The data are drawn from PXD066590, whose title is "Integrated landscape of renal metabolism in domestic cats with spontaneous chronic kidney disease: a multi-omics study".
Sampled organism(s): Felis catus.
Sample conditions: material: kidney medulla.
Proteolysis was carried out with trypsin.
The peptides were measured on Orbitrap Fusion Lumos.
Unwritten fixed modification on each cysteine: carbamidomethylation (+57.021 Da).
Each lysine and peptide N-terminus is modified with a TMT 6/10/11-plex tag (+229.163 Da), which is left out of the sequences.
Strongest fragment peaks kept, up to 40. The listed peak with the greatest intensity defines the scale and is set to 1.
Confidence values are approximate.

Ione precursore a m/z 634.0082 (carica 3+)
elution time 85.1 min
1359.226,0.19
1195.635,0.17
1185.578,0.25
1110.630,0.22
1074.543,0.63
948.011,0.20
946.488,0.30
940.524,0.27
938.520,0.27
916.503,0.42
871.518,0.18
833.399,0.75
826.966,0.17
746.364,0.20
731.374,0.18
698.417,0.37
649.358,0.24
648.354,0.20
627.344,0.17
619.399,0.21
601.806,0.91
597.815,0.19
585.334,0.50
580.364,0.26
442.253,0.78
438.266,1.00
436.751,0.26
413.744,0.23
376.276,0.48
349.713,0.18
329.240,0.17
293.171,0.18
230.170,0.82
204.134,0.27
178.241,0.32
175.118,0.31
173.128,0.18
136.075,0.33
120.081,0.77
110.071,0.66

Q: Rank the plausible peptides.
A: AHFLQGALSEEELAR (firm)

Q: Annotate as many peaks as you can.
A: [(175.118, "y1"), (746.364, "y6"), (833.399, "y7"), (946.488, "y8"), (1074.543, "y10"), (601.806, "y11++"), (438.266, "b2"), (585.334, "b3"), (293.171, "b3++"), (698.417, "b4"), (349.713, "b4++"), (413.744, "b5++"), (442.253, "b6++"), (1185.578, "y11-NH3"), (110.071, "immonium H"), (120.081, "immonium F"), (230.170, "whole tag")]

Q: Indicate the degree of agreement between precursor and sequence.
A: The deviation from the calculated m/z of 634.0090 is -1.3 ppm.

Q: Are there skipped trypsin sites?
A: No missed sites.

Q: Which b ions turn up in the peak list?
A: b2, b3, b4, b5 and b6.